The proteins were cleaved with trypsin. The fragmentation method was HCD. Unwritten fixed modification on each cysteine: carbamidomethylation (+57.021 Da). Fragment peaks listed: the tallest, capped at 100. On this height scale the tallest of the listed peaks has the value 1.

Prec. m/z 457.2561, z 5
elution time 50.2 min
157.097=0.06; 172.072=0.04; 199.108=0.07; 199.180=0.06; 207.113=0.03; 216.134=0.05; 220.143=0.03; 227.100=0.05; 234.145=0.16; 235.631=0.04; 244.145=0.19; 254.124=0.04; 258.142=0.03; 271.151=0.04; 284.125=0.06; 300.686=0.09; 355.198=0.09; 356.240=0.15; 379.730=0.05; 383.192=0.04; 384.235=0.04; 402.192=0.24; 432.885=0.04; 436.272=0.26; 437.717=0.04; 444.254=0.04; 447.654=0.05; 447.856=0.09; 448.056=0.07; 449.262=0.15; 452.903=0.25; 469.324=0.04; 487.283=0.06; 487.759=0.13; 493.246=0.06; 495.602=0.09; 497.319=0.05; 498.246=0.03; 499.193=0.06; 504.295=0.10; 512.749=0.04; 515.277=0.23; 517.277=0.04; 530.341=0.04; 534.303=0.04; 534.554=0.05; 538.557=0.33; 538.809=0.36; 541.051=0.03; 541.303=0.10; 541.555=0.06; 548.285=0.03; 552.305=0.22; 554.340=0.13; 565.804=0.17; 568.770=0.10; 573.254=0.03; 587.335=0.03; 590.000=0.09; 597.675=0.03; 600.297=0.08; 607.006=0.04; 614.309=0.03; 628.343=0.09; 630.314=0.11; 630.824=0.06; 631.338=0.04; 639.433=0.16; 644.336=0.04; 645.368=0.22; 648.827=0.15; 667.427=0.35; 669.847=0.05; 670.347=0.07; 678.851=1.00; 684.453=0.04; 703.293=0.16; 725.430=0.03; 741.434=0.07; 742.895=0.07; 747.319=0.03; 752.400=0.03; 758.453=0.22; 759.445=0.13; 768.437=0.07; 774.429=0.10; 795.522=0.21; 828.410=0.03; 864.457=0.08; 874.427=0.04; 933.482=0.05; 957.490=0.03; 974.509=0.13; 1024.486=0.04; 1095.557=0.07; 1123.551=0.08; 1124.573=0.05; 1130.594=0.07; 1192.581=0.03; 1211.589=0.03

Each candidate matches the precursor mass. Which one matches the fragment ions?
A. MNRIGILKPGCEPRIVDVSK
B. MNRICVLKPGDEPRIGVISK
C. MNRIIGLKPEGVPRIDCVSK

Best fit: C
Matching the b and y ions to the spectrum gives 10 for A, 5 for B and 15 for C.

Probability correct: 0.99
Assigned peaks: 216.134 = y_2-H2O | 234.145 = y_2 | 258.142 = b_4 2+ | 284.125 = int. PEG | 355.198 = int. KPE | 383.192 = int. PEGV | 384.235 = int. NRI | 402.192 = b_3 | 452.903 = y_12 3+ | 487.283 = a_4 | 487.759 = y_8 2+ | 493.246 = y_4 | 495.602 = y_13 3+ | 497.319 = int. NRII | 498.246 = b_4-NH3 | 515.277 = b_4 | 552.305 = y_15 3+ | 565.804 = y_10 2+ | 590.000 = y_16 3+ | 669.847 = y_12-H2O 2+ | 670.347 = y_12-H2O 2+ M+1 | 678.851 = y_12 2+ | 742.895 = y_13 2+ | 957.490 = y_8-NH3 | 974.509 = y_8 | 1130.594 = y_10